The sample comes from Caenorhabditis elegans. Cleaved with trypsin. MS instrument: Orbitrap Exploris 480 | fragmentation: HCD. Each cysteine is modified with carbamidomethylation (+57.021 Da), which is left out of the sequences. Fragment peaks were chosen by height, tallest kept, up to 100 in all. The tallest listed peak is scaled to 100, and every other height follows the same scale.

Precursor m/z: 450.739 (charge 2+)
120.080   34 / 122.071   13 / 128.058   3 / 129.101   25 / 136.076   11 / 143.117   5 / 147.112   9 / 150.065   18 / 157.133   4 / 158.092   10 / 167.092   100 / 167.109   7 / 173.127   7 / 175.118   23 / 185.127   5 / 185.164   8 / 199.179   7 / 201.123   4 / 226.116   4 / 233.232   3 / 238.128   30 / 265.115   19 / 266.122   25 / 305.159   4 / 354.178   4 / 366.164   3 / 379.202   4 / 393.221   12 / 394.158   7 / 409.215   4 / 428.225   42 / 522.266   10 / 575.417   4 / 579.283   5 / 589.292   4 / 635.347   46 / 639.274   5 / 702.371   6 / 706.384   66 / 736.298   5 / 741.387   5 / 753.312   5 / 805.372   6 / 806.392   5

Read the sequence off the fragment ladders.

For the precursor at m/z 450.739 in charge state 2+, the neutral mass is 899.463 Da.

y series, read from the C-terminus, starting from water plus a proton (19.018):
y1 175.118: +156.100 = R
y3 393.221: +218.103 = tentatively A + F, order unknown
y4 522.266: +129.045 = E
y5 635.347: +113.081 = L/I
From the final y ion to the full peptide (MH+): 265.12 = tentatively H + Q, order unknown

b ladder from the N-terminus, baseline proton = 1.007:
b(n) 266.122: +265.115 = tentatively H + Q, order unknown
b(n) 379.202: +113.080 = L/I
b(n) 579.283: +200.081 = tentatively A + E, order unknown
From the final b ion to the full peptide (MH+, water subtracted): 303.18 = tentatively F + R, order unknown

Given the precursor mass, the b ion at 579.283 and the y ion at 393.221 break bonds that are 71.03 apart: A
Given the precursor mass, the b ion at 579.283 and the y ion at 175.118 break bonds that are 147.08 apart: F

Partial sequence: [gap 265.115]LEAFR. Leu and Ile weigh the same, so both are written L.

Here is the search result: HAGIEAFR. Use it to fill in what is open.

265.115 Da is HAG, whose residues add up to 265.117.
Total: 899.461 Da calculated, 899.463 Da from the precursor.

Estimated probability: 0.85
Competing matches: HGAIEAFR [0.15]
Peaks accounted for (first sequence):
* 120.080 = Imm-F
* 158.092 = y1-NH3
* 175.118 = y1
* 238.128 = a3
* 266.122 = b3
* 305.159 = y2-NH3
* 379.202 = b4
* 393.221 = y3
* 522.266 = y4
* 579.283 = b6
* 635.347 = y5